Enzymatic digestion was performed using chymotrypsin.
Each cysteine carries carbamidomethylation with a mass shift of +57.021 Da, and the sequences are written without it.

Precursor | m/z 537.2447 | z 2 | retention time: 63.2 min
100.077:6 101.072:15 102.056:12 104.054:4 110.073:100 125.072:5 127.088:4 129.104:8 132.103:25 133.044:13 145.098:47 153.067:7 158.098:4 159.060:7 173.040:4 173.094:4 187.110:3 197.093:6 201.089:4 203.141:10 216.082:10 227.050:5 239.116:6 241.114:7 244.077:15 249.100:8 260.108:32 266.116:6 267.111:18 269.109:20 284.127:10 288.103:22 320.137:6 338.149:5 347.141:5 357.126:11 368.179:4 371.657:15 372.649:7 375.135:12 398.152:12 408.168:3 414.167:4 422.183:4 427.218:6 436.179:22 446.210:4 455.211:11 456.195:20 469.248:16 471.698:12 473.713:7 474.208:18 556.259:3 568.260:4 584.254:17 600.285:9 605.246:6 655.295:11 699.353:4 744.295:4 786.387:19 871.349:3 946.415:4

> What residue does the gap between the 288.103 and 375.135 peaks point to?
The spacing of 87.032 matches serine (S), whose residue mass is 87.032.

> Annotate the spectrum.
132.103 -> y1 +L; 203.141 -> y2 +A; 469.248 -> y4 +HE; 600.285 -> y5 +M; 699.353 -> y6 +V; 786.387 -> y7 +S; 946.415 -> y8 +C; 473.713 -> y8++; 288.103 -> b2 +[Delta:H(2)C(2)]-TC; 375.135 -> b3 +S; 474.208 -> b4 +V; 605.246 -> b5 +M; 371.657 -> b6++ +H; 871.349 -> b7 +E; 436.179 -> b7++; 471.698 -> b8++ +A; 357.126 -> b3-H2O; 456.195 -> b4-H2O; 100.077 -> a1; 260.108 -> a2; 347.141 -> a3; 446.210 -> a4; 173.094 -> internal-EA-CO; 187.110 -> internal-SV; 201.089 -> internal-EA; 239.116 -> internal-HE-CO; 241.114 -> internal-MH-CO; 249.100 -> internal-HE-H2O; 267.111 -> internal-HE; 269.109 -> internal-MH; 320.137 -> internal-HEA-H2O; 338.149 -> internal-HEA; 368.179 -> internal-VMH; 398.152 -> internal-MHE; 455.211 -> internal-SVMH; 102.056 -> imm E; 104.054 -> imm M; 110.073 -> imm H; 133.044 -> imm C(cam)

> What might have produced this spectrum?
[Delta:H(2)C(2)]-TCSVMHEAL - 90%

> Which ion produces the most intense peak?
m/z: 110.073 | Ion: imm H | Description: the immonium ion of histidine

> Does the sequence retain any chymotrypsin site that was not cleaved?
None were missed.